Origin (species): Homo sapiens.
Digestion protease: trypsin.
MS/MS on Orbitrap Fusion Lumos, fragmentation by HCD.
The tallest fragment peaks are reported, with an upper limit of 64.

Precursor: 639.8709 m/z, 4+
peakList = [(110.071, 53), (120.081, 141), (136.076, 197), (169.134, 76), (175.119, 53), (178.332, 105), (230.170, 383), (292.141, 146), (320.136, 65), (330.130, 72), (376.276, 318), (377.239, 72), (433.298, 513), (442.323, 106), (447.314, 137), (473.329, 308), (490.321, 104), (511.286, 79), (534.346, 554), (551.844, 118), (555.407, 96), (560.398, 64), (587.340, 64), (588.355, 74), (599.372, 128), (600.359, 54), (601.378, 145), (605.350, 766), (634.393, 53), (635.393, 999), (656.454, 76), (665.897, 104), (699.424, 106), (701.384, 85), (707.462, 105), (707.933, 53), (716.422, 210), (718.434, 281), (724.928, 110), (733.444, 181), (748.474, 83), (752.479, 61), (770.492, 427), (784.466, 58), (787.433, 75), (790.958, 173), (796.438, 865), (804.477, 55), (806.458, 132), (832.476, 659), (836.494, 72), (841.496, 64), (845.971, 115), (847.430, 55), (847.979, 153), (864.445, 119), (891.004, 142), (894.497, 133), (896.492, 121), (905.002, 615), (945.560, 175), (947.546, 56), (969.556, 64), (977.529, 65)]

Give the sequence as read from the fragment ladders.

Precursor m/z 639.8709 at 4+ works out to 2555.454 Da neutral mass.

y ladder from the C-terminus, baseline water + proton = 19.018:
y1 376.276: +357.258 = K(+229.16)
y2 433.298: +57.022 = G
y3 534.346: +101.048 = T
y4 635.393: +101.047 = T
y5 748.474: +113.081 = L/I
Delta (MH+ - last y): 1807.99 = a gap (residues unknown)

b-ion ladder, read starting at the N-terminus, from a single proton (1.007):
b1 377.239: +376.232 = F with the terminal +229.16
b2 490.321: +113.082 = L/I
b3 605.350: +115.029 = D
b4 718.434: +113.084 = L/I
b5 832.476: +114.042 = N
b6 945.560: +113.084 = L/I

From b 945.560, y 748.474 and the neutral mass: 863.44 = a gap (residues unknown)

Together the steps give (tmt)-FLDLNL{863.44}LTTGK(tmt), with each open stretch written as its mass. L stands for leucine or isoleucine, which have the same mass.

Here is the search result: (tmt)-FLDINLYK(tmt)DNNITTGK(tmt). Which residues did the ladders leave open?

863.44: YK(tmt)DNN, 863.434 by calculation
Whole peptide: calculated 2555.457 Da, measured 2555.454.

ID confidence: very high
Assigned peaks: immonium F 120.08, immonium Y 136.08, tag ion 230.17, y1 376.28, b1 377.24, y2 433.30, b2 490.32, y3 534.35, b3-H2O 587.34, b3 605.35, y4 635.39, b4 718.43, y9(2+) 724.93, b8(2+) 733.44, y5 748.47, b9(2+) 790.96, a5 804.48, y10(2+) 806.46, b5 832.48, b10(2+) 847.98, b11-NH3(2+) 896.49, b11(2+) 905.00, b6 945.56